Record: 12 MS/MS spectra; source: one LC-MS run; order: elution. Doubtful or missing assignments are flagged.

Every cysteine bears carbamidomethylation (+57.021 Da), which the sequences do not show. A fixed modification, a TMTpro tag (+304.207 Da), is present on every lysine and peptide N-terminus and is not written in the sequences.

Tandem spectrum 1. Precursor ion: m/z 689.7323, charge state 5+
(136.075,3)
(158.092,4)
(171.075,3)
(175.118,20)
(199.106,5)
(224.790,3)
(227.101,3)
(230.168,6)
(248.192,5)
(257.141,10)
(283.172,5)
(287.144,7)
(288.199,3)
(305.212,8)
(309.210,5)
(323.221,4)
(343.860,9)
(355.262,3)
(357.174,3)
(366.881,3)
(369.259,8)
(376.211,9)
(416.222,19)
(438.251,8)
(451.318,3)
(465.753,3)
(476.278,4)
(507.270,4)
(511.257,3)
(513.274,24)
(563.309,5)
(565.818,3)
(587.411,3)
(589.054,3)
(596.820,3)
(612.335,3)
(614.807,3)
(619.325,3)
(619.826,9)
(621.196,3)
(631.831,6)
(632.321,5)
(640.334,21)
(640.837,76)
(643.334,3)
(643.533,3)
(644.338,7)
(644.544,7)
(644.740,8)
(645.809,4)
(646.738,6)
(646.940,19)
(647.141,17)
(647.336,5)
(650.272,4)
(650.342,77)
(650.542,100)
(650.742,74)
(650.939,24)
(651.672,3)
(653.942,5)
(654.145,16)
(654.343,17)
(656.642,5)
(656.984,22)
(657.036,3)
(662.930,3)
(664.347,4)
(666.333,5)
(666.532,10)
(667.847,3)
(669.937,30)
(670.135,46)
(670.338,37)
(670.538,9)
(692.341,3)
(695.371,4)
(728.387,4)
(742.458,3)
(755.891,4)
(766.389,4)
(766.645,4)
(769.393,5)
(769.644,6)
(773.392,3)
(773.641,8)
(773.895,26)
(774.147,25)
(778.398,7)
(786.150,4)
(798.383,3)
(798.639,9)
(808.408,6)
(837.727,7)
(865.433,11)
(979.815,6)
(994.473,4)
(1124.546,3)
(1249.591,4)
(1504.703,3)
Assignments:
y1: 175.118
y2: 288.199
y4: 476.278
y5: 563.309
y8: 808.408
y9: 865.433
y10: 994.473
y13: 1249.591
y16: 1504.703
b1(2+): 369.259
y1-17: 158.092
y6-17: 647.336
parent-98(5+): 669.937
tag ion: 305.212
parent-98(5+) iso1: 670.135
parent-98(5+) iso2: 670.338
parent-98(5+) iso3: 670.538
Best match: KPS[+79.9663]GGSSRGNS[+79.9663]RPGTPSAEGGSTSSTLR via the M+1 peak, probability 15%; else KPS[+79.9663]GGSS[+79.9663]RGNSRPGTPSAEGGSTSSTLR via the M+1 peak, probability 10%; else KPS[+79.9663]GGS[+79.9663]SRGNSRPGTPSAEGGSTSSTLR via the M+1 peak, probability 10%; else KPS[+79.9663]GGSSRGNSRPGT[+79.9663]PSAEGGSTSSTLR via the M+1 peak, probability 10%

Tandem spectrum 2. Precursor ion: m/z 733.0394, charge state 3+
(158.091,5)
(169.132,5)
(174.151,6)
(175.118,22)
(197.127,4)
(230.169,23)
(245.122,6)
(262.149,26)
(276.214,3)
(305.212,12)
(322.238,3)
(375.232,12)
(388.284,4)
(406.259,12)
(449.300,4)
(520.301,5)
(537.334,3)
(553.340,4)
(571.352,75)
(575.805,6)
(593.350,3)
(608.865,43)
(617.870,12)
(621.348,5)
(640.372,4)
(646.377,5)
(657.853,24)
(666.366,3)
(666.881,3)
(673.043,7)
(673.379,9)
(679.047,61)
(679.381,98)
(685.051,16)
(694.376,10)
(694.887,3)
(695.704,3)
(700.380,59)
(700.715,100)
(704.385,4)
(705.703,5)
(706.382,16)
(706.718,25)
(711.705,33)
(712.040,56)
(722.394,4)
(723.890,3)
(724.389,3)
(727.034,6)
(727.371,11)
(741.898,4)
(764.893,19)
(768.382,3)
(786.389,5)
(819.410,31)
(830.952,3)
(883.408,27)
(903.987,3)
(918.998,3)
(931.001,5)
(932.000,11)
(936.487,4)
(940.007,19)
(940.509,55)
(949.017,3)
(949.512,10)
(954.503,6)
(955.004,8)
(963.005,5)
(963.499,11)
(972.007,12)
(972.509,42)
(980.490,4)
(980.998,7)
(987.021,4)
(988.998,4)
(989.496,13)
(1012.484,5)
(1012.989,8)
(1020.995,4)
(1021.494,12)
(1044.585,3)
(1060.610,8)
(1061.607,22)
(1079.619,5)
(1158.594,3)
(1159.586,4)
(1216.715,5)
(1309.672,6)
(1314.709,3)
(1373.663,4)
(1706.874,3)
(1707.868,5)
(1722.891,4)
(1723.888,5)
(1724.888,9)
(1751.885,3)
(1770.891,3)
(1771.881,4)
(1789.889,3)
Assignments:
y1: 175.118
y2: 262.149
y3: 375.232
y5: 571.352
y9: 1314.709
y9(2+): 657.853
b1: 406.259
b2: 520.301
b3: 621.348
b4: 768.382
b5: 883.408
y1-17: 158.091
y2-17: 245.122
y5-18: 553.340
y6-18: 640.372
y7-17(2+): 537.334
y9-98: 1216.715
y9-98(2+): 608.865
b4-64: 704.385
b5-64: 819.410
b9-98(2+): 764.893
b11-98: 1724.888
b13-98(2+): 963.005
a3: 593.350
parent-98(3+): 700.380
parent-64(3+): 711.705
parent-18(3+): 727.034
tag ion: 305.212
parent-98(3+) iso1: 700.715
parent-64(3+) iso1: 712.040
parent-18(3+) iso1: 727.371
b13-98(2+) iso1: 963.499
Best match: TNTM[+15.9949]N[+0.9840]GS[+79.9663]KSPVISR, probability 90%
PTMs: oxidation on M4, deamidation on N5 and phosphorylation on S7 | Precursor error: -6.5 ppm

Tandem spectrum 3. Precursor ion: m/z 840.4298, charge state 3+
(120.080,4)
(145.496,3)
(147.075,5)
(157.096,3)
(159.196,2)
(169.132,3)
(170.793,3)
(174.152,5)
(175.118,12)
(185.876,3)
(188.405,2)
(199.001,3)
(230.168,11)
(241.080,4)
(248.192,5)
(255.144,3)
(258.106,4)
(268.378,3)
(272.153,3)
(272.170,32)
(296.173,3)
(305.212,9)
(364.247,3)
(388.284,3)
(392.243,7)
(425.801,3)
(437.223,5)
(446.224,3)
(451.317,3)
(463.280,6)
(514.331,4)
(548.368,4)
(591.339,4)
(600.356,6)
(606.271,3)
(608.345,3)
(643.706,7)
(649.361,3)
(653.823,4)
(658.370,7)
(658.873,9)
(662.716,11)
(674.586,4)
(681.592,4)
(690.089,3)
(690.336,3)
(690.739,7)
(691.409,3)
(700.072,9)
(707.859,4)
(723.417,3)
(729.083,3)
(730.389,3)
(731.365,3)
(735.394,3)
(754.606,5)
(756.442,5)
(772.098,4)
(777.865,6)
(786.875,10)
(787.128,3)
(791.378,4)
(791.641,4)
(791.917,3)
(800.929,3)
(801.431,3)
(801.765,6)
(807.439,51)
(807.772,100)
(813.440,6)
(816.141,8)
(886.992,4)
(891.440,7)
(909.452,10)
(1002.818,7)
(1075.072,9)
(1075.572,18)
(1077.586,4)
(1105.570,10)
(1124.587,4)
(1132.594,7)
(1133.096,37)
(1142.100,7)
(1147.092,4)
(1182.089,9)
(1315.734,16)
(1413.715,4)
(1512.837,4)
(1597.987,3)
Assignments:
y1: 175.118
y2: 272.170
y9: 1413.715
b1: 392.243
b2: 463.280
b3: 591.339
b5: 735.394
b7: 909.452
b9: 1105.570
y2-17: 255.144
y9-98: 1315.734
y9-98(2+): 658.370
b7-18: 891.440
b16-98(2+): 1075.072
a1: 364.247
parent-98(3+): 807.439
tag ion: 305.212
y9-98(2+) iso1: 658.873
parent-98(3+) iso1: 807.772
b16-98(2+) iso1: 1075.572
Best match: SAQGSSSPVPSMVQKS[+79.9663]PR via the M+1 peak, probability 90%
PTMs: phosphorylation on S16

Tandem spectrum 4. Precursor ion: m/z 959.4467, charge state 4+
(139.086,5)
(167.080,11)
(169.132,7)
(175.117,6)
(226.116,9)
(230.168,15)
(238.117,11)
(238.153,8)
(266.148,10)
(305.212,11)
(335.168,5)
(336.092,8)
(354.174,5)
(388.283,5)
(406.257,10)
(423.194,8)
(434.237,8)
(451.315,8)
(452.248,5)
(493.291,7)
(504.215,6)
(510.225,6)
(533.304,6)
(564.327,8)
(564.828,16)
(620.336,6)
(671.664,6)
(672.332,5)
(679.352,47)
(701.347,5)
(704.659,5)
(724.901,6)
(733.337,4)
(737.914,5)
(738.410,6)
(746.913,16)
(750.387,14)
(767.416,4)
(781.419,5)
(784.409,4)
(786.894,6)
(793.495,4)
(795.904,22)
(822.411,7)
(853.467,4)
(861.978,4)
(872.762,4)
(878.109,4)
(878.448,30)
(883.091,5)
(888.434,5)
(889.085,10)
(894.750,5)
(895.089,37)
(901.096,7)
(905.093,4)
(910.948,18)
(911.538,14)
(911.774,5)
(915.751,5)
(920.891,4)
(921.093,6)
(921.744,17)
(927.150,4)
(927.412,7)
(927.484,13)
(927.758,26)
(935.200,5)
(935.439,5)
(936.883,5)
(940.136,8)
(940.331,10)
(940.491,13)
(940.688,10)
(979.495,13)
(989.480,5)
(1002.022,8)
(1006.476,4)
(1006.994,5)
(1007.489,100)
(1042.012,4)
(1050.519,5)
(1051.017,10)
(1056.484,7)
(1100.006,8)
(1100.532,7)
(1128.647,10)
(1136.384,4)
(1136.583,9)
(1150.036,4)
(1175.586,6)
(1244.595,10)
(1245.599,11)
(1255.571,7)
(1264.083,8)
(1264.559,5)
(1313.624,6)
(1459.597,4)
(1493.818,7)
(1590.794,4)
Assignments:
y1: 451.315
y3: 793.495
y6: 1128.647
y6(2+): 564.828
y10: 1590.794
y10(2+): 795.904
y15(3+): 733.337
b1: 406.257
b2: 493.291
b3: 564.327
b4: 679.352
b5: 750.387
b6: 878.448
b7: 1007.489
b9: 1175.586
y10-98(2+): 746.913
y10-18(2+): 786.894
y14-98(2+): 1006.994
y15-98(2+): 1050.519
b7-18: 989.480
b10-98: 1244.595
a7: 979.495
PAS[+79.9663] internal: 336.092
PQQ internal: 354.174
tag ion: 305.212
y15-98(2+) iso1: 1051.017
b10-98 iso1: 1245.599
Best match: TSADAQEPAS[+79.9663]PVVSPQQS[+79.9663]PPTS[+79.9663]PHTWRK, probability 60%; else TSADAQEPASPVVS[+79.9663]PQQS[+79.9663]PPTS[+79.9663]PHTWRK, probability 20%; else TSADAQEPAS[+79.9663]PVVSPQQS[+79.9663]PPT[+79.9663]SPHTWRK, probability 10%

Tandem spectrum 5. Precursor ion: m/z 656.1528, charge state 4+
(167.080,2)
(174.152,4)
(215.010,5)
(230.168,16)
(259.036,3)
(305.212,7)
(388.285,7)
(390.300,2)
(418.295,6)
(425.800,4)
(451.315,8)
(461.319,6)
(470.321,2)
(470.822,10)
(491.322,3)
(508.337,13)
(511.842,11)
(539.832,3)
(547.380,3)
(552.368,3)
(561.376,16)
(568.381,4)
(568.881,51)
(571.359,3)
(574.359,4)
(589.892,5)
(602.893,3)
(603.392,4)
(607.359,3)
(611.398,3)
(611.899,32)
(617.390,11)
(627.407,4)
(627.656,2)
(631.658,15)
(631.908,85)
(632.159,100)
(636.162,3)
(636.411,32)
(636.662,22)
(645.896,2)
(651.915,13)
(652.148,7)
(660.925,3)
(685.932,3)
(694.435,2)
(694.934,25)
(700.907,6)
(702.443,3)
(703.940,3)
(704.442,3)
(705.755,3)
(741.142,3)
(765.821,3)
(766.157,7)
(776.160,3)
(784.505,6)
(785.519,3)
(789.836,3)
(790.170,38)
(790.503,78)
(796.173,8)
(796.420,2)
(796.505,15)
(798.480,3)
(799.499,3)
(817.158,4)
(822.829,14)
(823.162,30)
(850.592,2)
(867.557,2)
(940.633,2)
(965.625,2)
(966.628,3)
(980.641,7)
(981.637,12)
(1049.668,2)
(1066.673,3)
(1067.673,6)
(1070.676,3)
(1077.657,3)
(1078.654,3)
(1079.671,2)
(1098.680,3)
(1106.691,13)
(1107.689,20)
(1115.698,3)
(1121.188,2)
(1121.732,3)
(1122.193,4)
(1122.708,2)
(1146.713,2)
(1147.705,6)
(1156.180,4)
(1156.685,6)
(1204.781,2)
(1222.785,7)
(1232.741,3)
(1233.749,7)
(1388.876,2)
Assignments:
y1: 451.315
y6: 1049.668
y7: 1106.691
b1: 418.295
b2: 850.592
b2(2+): 425.800
b5: 1121.732
b5(2+): 561.376
b6: 1222.785
b6(2+): 611.899
b5-18(2+): 552.368
b6-18: 1204.781
b6-18(2+): 602.893
b6-17(2+): 603.392
a1: 390.300
tag ion: 305.212
y7 iso1: 1107.689
Best match: IKTLGTGSFGRVMLVK via the M+2 peak, probability 55%

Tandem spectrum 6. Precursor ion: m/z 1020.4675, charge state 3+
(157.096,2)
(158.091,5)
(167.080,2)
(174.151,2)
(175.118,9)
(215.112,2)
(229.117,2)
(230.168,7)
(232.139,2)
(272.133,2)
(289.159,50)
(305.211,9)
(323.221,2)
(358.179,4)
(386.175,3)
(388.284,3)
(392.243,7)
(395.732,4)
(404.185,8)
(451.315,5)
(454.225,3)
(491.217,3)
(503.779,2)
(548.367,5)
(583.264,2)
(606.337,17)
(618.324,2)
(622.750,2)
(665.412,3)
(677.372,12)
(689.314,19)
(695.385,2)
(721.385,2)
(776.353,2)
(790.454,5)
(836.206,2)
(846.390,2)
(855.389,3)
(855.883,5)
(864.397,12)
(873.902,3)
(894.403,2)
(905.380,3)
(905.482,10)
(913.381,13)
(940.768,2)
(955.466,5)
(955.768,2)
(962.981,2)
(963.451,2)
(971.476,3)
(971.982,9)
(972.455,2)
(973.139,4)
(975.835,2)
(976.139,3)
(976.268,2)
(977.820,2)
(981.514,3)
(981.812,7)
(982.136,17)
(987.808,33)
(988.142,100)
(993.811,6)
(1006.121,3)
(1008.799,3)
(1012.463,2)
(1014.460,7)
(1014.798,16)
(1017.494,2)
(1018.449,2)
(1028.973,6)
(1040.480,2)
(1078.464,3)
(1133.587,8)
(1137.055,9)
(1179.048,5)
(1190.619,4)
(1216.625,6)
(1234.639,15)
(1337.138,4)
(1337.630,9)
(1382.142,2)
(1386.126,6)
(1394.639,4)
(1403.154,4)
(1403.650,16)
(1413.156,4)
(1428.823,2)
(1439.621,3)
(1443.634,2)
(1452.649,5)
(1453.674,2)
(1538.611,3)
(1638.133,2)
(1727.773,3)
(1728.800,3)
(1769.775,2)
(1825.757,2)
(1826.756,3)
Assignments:
y1: 175.118
y2: 232.139
y3: 289.159
y4: 404.185
y5: 491.217
y7: 689.314
y8: 776.353
y18: 1825.757
y18(2+): 913.381
b1: 392.243
b3: 606.337
b4: 677.372
b5: 790.454
b6: 905.482
b8: 1133.587
b9: 1234.639
b24(2+): 1386.126
y1-17: 158.091
y2-17: 215.112
y3-17: 272.133
y4-18: 386.175
y18-98: 1727.773
y18-98(2+): 864.397
y21-98(2+): 1028.973
b9-18: 1216.625
b20-98(2+): 1137.055
b24-98(2+): 1337.138
parent-98(3+): 987.808
parent-18(3+): 1014.460
parent-17(3+): 1014.798
LD internal: 229.117
tag ion: 305.211
parent-98(3+) iso1: 988.142
b24-98(2+) iso1: 1337.630
y18 iso1: 1826.756
Best match: SVDALDDLTPPS[+79.9663]TAESGSRSPTSN[+0.9840]GGR, probability 90%
PTMs: phosphorylation on S12 and deamidation on N24 | Precursor error: -8.0 ppm

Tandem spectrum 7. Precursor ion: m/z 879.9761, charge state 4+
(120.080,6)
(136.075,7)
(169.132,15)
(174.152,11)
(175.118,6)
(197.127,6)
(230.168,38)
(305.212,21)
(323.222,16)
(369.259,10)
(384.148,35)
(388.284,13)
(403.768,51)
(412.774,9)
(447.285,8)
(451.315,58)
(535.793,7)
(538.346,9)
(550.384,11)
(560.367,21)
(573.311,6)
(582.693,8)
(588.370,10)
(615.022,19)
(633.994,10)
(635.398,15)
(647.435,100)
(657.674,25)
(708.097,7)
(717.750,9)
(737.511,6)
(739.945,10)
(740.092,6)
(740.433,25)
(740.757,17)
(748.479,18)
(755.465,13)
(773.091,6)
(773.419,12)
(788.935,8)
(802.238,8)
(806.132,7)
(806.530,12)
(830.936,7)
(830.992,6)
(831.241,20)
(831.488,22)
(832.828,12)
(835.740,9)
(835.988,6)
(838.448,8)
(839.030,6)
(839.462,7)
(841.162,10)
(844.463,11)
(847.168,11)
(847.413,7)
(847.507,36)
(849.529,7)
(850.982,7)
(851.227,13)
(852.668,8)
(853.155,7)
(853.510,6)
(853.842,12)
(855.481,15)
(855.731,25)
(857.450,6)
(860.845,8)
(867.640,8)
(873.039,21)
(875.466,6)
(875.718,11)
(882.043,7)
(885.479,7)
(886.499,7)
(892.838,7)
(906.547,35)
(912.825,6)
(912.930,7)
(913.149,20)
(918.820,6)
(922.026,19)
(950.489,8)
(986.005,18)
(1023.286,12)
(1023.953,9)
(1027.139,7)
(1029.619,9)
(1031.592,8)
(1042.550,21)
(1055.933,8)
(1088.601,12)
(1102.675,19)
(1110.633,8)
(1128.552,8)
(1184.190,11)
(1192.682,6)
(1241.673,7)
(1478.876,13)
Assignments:
y1: 451.315
y2: 550.384
y3: 647.435
y4: 748.479
y5: 849.529
y6: 906.547
y8: 1102.675
y12(2+): 788.935
b1: 737.511
b1(2+): 369.259
b4: 1088.601
b5(2+): 573.311
y12-98: 1478.876
y12-98(2+): 739.945
b2-98: 806.530
b2-18: 886.499
b2-98(2+): 403.768
b4-18(2+): 535.793
b9-98(2+): 922.026
parent-98(4+): 855.481
parent-18(4+): 875.466
parent-17(4+): 875.718
tag ion: 305.212
parent-98(4+) iso1: 855.731
Best match: KS[+79.9663]PSGPVKS[+79.9663]PPLS[+79.9663]PVGTTPVK, probability 85%; else KS[+79.9663]PS[+79.9663]GPVKSPPLS[+79.9663]PVGTTPVK, probability 10%
PTMs: phosphorylation on S2, phosphorylation on S9 and phosphorylation on S13 | Precursor error: -5.7 ppm

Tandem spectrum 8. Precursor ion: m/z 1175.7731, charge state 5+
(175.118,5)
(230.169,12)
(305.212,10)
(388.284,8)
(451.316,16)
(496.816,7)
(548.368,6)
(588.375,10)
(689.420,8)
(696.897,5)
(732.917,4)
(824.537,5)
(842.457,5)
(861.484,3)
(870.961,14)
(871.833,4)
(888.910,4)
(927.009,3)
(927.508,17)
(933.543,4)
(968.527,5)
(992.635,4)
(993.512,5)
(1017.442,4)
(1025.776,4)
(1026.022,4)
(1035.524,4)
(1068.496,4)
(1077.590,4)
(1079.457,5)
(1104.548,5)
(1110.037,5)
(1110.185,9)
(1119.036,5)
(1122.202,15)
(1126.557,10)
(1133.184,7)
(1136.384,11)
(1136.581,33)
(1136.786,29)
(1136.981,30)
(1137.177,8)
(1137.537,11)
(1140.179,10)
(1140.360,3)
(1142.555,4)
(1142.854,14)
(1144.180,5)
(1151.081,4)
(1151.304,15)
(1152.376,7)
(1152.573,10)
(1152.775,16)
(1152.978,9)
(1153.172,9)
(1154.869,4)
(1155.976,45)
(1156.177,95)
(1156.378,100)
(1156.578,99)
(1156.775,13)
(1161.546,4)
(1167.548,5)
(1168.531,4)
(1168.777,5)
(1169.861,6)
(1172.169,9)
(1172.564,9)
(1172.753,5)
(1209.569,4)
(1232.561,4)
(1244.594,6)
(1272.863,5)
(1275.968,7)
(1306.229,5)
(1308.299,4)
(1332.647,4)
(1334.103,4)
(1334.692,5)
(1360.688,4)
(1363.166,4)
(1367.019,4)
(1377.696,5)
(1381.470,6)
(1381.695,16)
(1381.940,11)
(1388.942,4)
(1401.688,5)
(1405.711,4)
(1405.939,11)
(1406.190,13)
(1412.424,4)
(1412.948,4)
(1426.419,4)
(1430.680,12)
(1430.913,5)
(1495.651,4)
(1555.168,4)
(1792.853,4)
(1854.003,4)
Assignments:
y1: 451.316
y2: 588.375
y3: 689.420
y5: 933.543
b2: 824.537
b4: 992.635
b4(2+): 496.816
b8(2+): 696.897
b11(2+): 842.457
b12(2+): 870.961
b13: 1854.003
b13(2+): 927.508
b17(2+): 1306.229
b27(3+): 1367.019
y9-98: 1360.688
y16-98(2+): 1068.496
parent-98(5+): 1155.976
parent-17(5+): 1172.169
tag ion: 305.212
parent-98(5+) iso1: 1156.177
parent-98(5+) iso2: 1156.378
parent-98(5+) iso3: 1156.578
Best match: SKPAPSESAGYGIPLKDGDEKT[+79.9663]DEEAEGPYS[+79.9663]DNEMLTHK via the M+1 peak, probability 60%; else SKPAPSESAGYGIPLKDGDEKTDEEAEGPY[+79.9663]S[+79.9663]DNEMLTHK via the M+1 peak, probability 20%; else SKPAPSESAGYGIPLKDGDEKT[+79.9663]DEEAEGPY[+79.9663]SDNEMLTHK via the M+1 peak, probability 5%

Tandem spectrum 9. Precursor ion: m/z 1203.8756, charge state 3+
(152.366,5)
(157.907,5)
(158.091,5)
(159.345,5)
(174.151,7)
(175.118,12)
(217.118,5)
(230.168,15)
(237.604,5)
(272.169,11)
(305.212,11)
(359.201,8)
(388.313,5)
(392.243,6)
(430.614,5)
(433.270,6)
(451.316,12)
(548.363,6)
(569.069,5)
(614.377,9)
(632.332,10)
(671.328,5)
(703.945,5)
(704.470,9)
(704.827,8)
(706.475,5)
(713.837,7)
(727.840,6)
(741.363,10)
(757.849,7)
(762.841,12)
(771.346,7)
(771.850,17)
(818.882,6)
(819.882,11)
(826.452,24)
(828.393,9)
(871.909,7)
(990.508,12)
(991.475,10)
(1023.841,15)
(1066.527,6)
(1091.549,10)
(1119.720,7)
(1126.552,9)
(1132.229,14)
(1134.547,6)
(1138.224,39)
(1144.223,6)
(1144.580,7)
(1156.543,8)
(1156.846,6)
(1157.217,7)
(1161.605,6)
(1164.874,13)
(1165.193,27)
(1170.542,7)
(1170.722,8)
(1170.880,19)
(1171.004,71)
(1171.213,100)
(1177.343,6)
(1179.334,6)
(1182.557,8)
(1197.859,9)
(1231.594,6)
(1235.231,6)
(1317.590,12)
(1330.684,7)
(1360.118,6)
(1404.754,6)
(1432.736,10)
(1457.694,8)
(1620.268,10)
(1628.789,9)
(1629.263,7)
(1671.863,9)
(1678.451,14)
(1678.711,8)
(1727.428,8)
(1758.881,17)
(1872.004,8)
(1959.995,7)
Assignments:
y1: 175.118
y2: 272.169
y3: 359.201
y6: 632.332
y10: 990.508
y11: 1091.549
b1: 392.243
b4: 741.363
b5: 828.393
b10: 1317.590
b11(2+): 727.840
b12(2+): 771.346
y1-17: 158.091
y14-98: 1330.684
b13-18(2+): 818.882
parent-98(3+): 1170.542
tag ion: 305.212
b12(2+) iso1: 771.850
parent-98(3+) iso1: 1170.880
parent-98(3+) iso2: 1171.213
Best match: SSFDSTTAESHSLSGS[+79.9663]LTGS[+79.9663]LTGSTLSSVSPR via the M+2 peak, probability 25%; else SSFDSTTAESHSLS[+79.9663]GSLTGS[+79.9663]LTGSTLSSVSPR via the M+2 peak, probability 25%; else SSFDSTTAESHSLS[+79.9663]GS[+79.9663]LTGSLTGSTLSSVSPR via the M+2 peak, probability 5%

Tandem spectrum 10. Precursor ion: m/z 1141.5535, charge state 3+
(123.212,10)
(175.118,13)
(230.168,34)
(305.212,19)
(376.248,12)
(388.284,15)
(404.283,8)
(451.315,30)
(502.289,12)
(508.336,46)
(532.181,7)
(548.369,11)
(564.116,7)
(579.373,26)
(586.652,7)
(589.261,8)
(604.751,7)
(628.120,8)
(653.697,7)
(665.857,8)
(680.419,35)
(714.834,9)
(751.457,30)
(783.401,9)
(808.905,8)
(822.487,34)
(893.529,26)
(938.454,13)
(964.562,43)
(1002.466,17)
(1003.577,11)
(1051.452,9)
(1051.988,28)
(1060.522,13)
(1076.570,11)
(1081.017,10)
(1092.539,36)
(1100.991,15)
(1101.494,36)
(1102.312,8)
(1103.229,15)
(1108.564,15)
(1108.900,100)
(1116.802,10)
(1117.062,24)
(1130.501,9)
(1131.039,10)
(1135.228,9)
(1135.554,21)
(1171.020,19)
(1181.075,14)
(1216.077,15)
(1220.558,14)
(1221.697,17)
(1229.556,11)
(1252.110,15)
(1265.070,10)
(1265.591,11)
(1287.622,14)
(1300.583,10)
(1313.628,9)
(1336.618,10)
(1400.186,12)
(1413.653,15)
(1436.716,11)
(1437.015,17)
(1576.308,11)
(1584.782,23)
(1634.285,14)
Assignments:
y1: 451.315
y2: 508.336
y3: 579.373
y4: 680.419
y5: 751.457
y6: 822.487
y7: 893.529
y8: 964.562
y11: 1221.697
b1: 376.248
b7: 1003.577
b7(2+): 502.289
b10(2+): 714.834
b17(2+): 1051.452
b18(2+): 1100.991
b21(2+): 1229.556
b22(2+): 1265.070
b23(2+): 1300.583
b14-98(2+): 808.905
b17-98(2+): 1002.466
b18-98(2+): 1051.988
b20-98(2+): 1131.039
b20-18(2+): 1171.020
b21-18(2+): 1220.558
b22-98(2+): 1216.077
b26-17(2+): 1413.653
a3: 548.369
parent-98(3+): 1108.564
parent-18(3+): 1135.228
parent-17(3+): 1135.554
tag ion: 305.212
b18(2+) iso1: 1101.494
parent-98(3+) iso1: 1108.900
Best match: AISVRGDS[+79.9663]EEASGAEEEVGTVAAAATAGK via the M+1 peak, probability 65%; else AISVRGDSEEAS[+79.9663]GAEEEVGTVAAAATAGK via the M+1 peak, probability 30%

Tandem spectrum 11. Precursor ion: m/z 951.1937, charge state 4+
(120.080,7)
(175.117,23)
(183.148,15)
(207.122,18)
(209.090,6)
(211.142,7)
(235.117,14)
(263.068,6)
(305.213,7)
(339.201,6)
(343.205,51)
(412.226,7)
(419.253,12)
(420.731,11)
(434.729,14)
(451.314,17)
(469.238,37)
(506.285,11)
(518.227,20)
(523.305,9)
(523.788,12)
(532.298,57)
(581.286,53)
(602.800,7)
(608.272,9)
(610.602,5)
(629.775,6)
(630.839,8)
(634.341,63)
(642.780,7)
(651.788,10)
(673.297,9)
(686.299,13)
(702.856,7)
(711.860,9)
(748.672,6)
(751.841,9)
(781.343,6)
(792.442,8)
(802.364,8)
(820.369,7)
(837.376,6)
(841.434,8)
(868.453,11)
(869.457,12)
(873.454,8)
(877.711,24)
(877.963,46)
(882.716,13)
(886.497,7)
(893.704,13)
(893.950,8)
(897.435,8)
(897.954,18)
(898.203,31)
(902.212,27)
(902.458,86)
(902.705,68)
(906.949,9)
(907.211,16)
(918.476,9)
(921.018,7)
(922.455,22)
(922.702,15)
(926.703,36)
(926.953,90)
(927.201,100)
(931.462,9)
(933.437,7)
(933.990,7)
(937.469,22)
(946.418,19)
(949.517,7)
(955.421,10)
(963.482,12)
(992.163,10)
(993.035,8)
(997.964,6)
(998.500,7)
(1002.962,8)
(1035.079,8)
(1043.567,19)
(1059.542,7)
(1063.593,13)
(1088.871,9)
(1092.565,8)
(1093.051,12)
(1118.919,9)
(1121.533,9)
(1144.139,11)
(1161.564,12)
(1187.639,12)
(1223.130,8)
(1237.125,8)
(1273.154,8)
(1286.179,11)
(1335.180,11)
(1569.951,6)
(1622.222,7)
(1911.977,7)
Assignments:
y1: 175.117
y3: 343.205
y10: 1161.564
y10(2+): 581.286
b1: 419.253
b2: 506.285
b3: 634.341
b5: 868.453
b5(2+): 434.729
b6(2+): 518.227
b16(2+): 955.421
y4-98: 412.226
y10-98: 1063.593
y10-98(2+): 532.298
y15-98(2+): 841.434
y26-98(2+): 1335.180
b6-98: 937.469
b6-98(2+): 469.238
b8-18(2+): 608.272
b9-18(2+): 651.788
b11-98(2+): 711.860
b11-18(2+): 751.841
b12-18(2+): 802.364
b16-18(2+): 946.418
b17-18(2+): 1002.962
parent-98(4+): 926.703
tag ion: 305.213
b5 iso1: 869.457
parent-98(4+) iso1: 926.953
parent-98(4+) iso2: 927.201
Best match: NSQPHS[+79.9663]PTSSLTSGGSLPLLQS[+79.9663]PPSTRLS[+79.9663]PAR, probability 75%; else NSQPHS[+79.9663]PTSSLTSGGSLPLLQS[+79.9663]PPS[+79.9663]TRLSPAR, probability 5%

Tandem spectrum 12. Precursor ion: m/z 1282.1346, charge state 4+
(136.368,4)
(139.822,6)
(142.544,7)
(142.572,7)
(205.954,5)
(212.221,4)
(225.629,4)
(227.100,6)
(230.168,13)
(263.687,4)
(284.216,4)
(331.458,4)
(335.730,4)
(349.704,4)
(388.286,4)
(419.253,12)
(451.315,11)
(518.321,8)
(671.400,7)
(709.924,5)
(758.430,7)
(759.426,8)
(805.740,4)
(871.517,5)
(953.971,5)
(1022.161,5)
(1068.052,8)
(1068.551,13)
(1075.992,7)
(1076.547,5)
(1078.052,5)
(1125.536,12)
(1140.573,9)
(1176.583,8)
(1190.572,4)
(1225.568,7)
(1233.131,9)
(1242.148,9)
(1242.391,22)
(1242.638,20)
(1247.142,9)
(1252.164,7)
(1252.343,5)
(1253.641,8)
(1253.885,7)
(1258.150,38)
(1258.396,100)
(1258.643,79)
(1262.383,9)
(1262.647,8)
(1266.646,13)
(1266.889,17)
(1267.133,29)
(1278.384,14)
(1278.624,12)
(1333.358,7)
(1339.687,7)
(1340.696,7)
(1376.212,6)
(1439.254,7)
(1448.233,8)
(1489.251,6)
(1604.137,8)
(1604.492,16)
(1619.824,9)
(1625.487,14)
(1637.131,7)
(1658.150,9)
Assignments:
y1: 451.315
y3: 671.400
y4: 758.430
y5: 871.517
y7(2+): 709.924
y13(2+): 1068.052
y18(2+): 1339.687
y20(2+): 1439.254
y27(3+): 1333.358
b1: 419.253
y13(2+) iso1: 1068.551
Best match: NIAT[+79.9663]GSAEN[+0.9840]EEKSEVQAIIESTPELDM[+15.9949]DKDLSGYK, probability 35%; else NIAT[+79.9663]GSAENEEKSEVQAIIESTPELDM[+15.9949]DKDLSGYK via the M+1 peak, probability 20%; else NIATGS[+79.9663]AENEEKSEVQAIIESTPELDM[+15.9949]DKDLSGYK via the M+1 peak, probability 20%; else NIAT[+79.9663]GSAENEEKSEVQ[+0.9840]AIIESTPELDM[+15.9949]DKDLSGYK, probability 5%

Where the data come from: Species listed for the study: Homo sapiens and Bos taurus. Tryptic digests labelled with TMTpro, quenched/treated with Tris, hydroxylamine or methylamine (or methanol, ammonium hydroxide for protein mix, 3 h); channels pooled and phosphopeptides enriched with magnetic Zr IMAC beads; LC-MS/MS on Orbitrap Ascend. The sample: strain: Expi293; material: cell line tryptic peptides; treatment: pooled quench conditions; extract: phosphopeptide enriched (Zr IMAC); pooled channels: Tris, hydroxylamine, methylamine quench. The protein sample was treated with trypsin for digestion. The instrument in this experiment was Orbitrap Ascend; ions were fragmented by HCD.